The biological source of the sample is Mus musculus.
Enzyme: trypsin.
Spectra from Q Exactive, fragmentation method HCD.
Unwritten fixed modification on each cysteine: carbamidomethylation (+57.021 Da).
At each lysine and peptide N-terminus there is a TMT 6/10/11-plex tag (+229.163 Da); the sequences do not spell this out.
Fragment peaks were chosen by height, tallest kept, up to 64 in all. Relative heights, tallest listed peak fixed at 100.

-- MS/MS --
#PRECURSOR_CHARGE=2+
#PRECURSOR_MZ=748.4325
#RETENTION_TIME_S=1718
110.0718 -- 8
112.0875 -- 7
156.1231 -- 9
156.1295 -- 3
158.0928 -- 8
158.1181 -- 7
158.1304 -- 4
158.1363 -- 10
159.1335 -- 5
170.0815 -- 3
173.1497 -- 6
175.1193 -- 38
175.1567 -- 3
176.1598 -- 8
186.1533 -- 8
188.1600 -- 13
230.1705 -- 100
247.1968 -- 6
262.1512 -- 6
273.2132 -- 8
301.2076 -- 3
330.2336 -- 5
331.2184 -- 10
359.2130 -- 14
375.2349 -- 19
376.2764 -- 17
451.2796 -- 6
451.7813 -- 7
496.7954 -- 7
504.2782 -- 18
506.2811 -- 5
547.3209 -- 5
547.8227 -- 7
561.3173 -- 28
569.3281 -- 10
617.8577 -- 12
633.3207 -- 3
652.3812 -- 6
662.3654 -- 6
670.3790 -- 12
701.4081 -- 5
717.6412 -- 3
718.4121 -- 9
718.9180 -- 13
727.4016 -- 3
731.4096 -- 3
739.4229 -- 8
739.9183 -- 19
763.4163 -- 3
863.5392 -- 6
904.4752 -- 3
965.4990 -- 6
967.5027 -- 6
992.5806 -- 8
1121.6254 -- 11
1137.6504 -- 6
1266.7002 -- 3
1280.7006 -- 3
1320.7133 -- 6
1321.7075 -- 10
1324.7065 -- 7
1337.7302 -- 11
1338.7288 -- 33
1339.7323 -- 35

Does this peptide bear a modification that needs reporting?
No, nothing to report.

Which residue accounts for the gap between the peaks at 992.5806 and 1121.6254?
Measured gap 129.0448 versus residue mass 129.0426: a match to glutamate (E).

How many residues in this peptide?
8 residues.

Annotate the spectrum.
230.1705	intact tag
175.1193	y(1)
561.3173	b(5) 2+
739.9183	p-NH3 2+
375.2349	y(3)
504.2782	y(4)
359.2130	b(1)
617.8577	b(6) 2+
1121.6254	b(5)
569.3281	y(7) 2+
331.2184	a(1)
992.5806	b(4)
158.0928	y(1)-NH3
739.4229	p-H2O 2+
496.7954	b(4) 2+
112.0875	immonium R-NH3
863.5392	b(3)
1137.6504	y(7)
262.1512	y(2)
506.2811	b(2)
633.3207	y(5)
763.4163	internal FKEE

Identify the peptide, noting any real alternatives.
EFKEEISR (99%)

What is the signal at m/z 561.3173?
The peak at m/z 561.3173 is the ion b(5) 2+, which here means the first 5 residues (EFKEE), charge 2+.

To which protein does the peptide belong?
Ubiquilin-4 (Ubqln4, Q99NB8), residues 36 to 43.